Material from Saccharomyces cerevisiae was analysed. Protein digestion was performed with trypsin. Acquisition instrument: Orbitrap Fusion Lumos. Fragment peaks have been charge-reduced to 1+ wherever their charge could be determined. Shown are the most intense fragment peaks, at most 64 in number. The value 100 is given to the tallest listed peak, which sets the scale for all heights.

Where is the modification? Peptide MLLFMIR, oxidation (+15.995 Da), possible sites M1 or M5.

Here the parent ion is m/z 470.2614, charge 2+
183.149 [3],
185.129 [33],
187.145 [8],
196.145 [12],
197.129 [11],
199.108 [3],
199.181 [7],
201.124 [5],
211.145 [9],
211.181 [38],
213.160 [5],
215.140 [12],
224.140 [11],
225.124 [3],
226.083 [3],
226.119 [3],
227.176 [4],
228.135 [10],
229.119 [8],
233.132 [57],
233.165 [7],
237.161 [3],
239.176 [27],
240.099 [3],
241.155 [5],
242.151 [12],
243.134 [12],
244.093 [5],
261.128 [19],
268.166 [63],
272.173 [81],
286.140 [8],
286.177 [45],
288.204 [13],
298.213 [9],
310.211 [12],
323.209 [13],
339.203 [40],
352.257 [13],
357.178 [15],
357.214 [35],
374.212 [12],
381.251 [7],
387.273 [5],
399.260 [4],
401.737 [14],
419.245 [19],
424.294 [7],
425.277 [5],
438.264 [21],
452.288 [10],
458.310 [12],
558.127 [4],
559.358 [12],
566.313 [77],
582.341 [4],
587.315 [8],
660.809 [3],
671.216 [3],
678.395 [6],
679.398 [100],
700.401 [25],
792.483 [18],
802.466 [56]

The modification must be on M1, not on M5, to fit y3 at 419.245, y4 at 566.313 and y5 at 679.398. The peptide is M[Oxidation]LLFMIR, with the modification on M1.

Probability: 0.99
Labelled peaks: 197.129 -> b2-CH4SO | 233.132 -> a2 | 261.128 -> b2 | 288.204 -> y2 | 310.211 -> b3-CH4SO | 374.212 -> b3 | 419.245 -> y3 | 438.264 -> p-CH4SO(2+) | 566.313 -> y4 | 679.398 -> y5 | 792.483 -> y6